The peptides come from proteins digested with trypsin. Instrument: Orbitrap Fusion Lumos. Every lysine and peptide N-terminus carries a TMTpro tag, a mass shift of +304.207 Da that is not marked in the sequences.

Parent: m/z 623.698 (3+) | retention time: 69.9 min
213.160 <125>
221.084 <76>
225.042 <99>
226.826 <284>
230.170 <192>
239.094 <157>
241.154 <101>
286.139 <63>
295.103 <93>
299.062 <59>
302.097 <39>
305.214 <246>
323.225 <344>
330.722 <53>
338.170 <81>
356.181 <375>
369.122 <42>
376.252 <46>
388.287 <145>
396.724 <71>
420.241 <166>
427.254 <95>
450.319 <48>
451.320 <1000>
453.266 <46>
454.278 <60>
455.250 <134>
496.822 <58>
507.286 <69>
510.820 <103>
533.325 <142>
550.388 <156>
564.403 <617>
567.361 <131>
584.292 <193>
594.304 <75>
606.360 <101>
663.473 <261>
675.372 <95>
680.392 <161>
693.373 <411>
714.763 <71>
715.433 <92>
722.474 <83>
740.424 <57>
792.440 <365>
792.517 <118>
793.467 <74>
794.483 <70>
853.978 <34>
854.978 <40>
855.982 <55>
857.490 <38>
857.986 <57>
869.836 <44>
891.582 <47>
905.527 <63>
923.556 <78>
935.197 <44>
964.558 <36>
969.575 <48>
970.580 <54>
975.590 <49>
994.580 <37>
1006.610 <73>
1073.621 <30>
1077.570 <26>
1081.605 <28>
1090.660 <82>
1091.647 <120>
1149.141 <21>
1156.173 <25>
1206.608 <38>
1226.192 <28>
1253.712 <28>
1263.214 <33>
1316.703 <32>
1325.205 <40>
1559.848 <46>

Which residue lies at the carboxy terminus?
K (lysine).

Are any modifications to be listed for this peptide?
No reportable modification.

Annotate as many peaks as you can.
* 451.320 = y_1+
* 564.403 = y_2+
* 663.473 = y_3+
* 792.517 = y_4+
* 454.278 = y_5++
* 964.558 = y_6+
* 594.304 = b_3+
* 693.373 = b_4+
* 792.440 = b_5+
* 905.527 = b_6+
* 1077.570 = b_8+
* 1206.608 = b_9+
* 286.139 = internal LGD
* 302.097 = internal GDE
* 305.214 = cleaved tag

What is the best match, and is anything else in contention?
SDSVVLGDEVIK, 99%

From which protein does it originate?
NADH:ubiquinone reductase (non-electrogenic) (ndh, Q6MQX0), residues 245 to 256.

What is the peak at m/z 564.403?
m/z 564.403 is assigned as y_2+, that is, the last 2 residues (IK), charge 1+.

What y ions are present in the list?
y1, y2, y3, y4, y5 and y6.

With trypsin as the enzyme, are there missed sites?
No, none.